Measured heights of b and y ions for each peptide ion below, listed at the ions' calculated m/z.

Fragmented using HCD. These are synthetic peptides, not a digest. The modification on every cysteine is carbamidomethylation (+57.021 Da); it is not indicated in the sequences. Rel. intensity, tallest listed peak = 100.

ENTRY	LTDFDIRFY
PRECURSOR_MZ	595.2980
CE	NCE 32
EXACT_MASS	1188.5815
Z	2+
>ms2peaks
182.081/8 y1+|215.139/21 b2+|329.150/4 y2+|330.166/9 b3+|430.719/1 y6++|485.251/14 y3+|592.261/2 b5+|598.335/77 y4+|713.362/36 y5+|860.430/44 y6+
861.446/15 b7+|975.457/100 y7+|1008.515/2 b8+|1076.505/52 y8+
$$$$

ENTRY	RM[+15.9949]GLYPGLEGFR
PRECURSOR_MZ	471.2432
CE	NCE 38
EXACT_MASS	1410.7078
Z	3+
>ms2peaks
152.576/2 b2++|175.119/29 y1+|181.086/2 b3++|304.144/4 b2+|322.187/4 y2+|361.165/30 b3+|379.209/59 y3+|388.208/18 y7++|474.249/64 b4+|508.251/58 y4+
621.336/34 y5+|637.313/49 b5+|678.357/100 y6+|775.410/56 y7+|791.387/20 b7+
$$$$

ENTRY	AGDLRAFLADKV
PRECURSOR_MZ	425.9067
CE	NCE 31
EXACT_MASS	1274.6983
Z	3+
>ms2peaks
118.086/8 y1+|129.066/43 b2+|244.093/18 b3+|246.181/53 y2+|361.208/25 y3+|432.245/54 y4+|513.278/20 b5+|516.814/74 y9++|545.329/24 y5+|574.327/36 y10++
584.315/17 b6+|602.838/100 y11++|731.383/40 b7+|844.468/45 b8+
$$$$

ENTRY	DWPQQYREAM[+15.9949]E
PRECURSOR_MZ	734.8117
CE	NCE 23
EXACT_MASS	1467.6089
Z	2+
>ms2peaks
295.096/3 y2+|302.114/7 b2+|584.259/100 y9++|651.277/3 y5+|661.285/2 b10++|677.298/2 y10++|814.340/4 y6+|942.399/4 y7+|1070.457/2 y8+|1103.490/1 b8+
1167.510/11 y9+|1174.528/2 b9+
$$$$

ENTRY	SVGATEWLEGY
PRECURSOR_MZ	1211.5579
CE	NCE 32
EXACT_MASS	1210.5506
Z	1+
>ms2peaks
182.081/53 y1+|187.108/22 b2+|244.129/41 b3+|315.166/37 b4+|368.145/43 y3+|416.214/37 b5+|481.229/35 y4+|545.257/100 b6+|667.309/22 y5+|731.336/71 b7+
844.420/69 b8+|1030.484/18 b10+
$$$$